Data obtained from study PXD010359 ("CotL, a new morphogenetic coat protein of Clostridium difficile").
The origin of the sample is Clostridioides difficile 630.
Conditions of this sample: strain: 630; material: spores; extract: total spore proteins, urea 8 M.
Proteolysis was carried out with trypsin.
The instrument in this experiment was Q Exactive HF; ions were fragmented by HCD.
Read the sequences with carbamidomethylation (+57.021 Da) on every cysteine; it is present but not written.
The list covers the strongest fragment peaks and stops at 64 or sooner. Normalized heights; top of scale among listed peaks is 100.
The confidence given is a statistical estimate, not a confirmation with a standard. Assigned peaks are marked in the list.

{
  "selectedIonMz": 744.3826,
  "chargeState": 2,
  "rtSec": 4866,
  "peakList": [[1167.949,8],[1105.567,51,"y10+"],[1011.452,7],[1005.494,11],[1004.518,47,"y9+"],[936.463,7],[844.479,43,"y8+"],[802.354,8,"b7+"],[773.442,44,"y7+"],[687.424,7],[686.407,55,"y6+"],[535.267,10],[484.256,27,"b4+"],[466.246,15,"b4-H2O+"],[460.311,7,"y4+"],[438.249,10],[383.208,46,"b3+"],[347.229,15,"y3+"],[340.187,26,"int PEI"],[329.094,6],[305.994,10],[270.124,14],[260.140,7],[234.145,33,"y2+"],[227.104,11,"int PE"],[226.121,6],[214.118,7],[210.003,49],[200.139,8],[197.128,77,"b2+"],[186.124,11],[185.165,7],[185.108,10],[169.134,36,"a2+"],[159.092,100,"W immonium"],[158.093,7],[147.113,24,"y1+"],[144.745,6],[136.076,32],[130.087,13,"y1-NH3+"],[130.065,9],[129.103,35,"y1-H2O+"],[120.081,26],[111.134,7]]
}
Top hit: [+26.0157]-LGWTCASPEILSK
Reliability: 0.90
Modifications: an acetaldehyde adduct on the N-terminus | Calculated monoisotopic mass: 1486.7490 Da | Precursor mass error: +1.1 ppm | Intensity explained: 72% | Cleavages seen: 10 of 12 | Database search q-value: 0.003 | Protein: Aminotransferase (CD630_36640, Q181R8) | Protein positions: 245-257 | Taxon: Clostridioides difficile | Order taken from the database: L1-G2, P8-E9